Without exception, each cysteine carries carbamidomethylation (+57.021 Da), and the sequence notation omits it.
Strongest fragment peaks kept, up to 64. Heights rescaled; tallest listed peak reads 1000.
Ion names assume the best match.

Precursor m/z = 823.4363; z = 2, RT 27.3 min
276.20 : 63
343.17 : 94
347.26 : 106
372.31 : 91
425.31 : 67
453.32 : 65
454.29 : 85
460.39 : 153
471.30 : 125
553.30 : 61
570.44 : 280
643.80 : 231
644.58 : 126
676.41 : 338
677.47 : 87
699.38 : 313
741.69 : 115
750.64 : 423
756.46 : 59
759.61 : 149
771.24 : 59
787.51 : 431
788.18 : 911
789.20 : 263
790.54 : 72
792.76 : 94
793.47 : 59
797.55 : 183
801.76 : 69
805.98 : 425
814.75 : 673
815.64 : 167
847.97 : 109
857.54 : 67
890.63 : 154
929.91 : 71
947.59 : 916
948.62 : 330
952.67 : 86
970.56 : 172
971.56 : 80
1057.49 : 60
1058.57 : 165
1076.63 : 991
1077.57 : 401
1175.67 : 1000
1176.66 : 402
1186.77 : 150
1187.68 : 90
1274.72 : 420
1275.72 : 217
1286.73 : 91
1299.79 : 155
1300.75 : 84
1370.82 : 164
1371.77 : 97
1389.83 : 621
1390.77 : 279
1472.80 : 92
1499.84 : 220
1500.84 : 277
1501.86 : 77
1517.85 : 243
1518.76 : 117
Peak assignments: 1175.67 (y11+); 1076.63 (y10+); 947.59 (y9+); 814.75 (precursor-H2O++); 1389.83 (y13+); 750.64 (b14++ or y14-H2O++); 1274.72 (y12+); 1176.66 (y11+ M+1); 1077.57 (y10+ M+1); 676.41 (y6+); 948.62 (y9+ M+1); 699.38 (b6+); 570.44 (b5+); 1390.77 (y13+ M+1); 1500.84 (y14-NH3+); 1517.85 (y14+); 1499.84 (b14+); 1275.72 (y12+ M+1); 970.56 (b9+); 1058.57 (y10-H2O+); 1370.82 (b13+); 1299.79 (b12+); 890.63 (y8+); 460.39 (y4+); 1186.77 (b11+); 759.61 (y14++); 471.30 (b4+); 1518.76 (y14+ M+1); 347.26 (y3+); 372.31 (b3+); 1187.68 (b11+ M+1); 677.47 (y6+ M+1); 952.67 (b9-H2O+); 454.29 (b4-NH3+); 1300.75 (b12+ M+1); 971.56 (b9+ M+1); 1501.86 (y14-NH3+ M+1); 857.54 (b8+); 453.32 (b4-H2O+); 276.20 (y2+); 553.30 (b5-NH3+); 1057.49 (b10+); 756.46 (b7+)
Top hit: KQDVVEGTISELAEK 0.99
Chemical formula: C70H120N18O27; Explained intensity: 74%; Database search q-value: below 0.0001

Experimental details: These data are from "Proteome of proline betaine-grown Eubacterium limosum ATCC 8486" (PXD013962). The sample was prepared from Eubacterium limosum. The sample: strain: ATCC 8486; material: cells; medium: defined medium with 50 mM proline betaine; treatment: growth substrate proline betaine. Digestion: trypsin. Acquired on Orbitrap Fusion. Expect fragment mass errors of up to 0.5 m/z.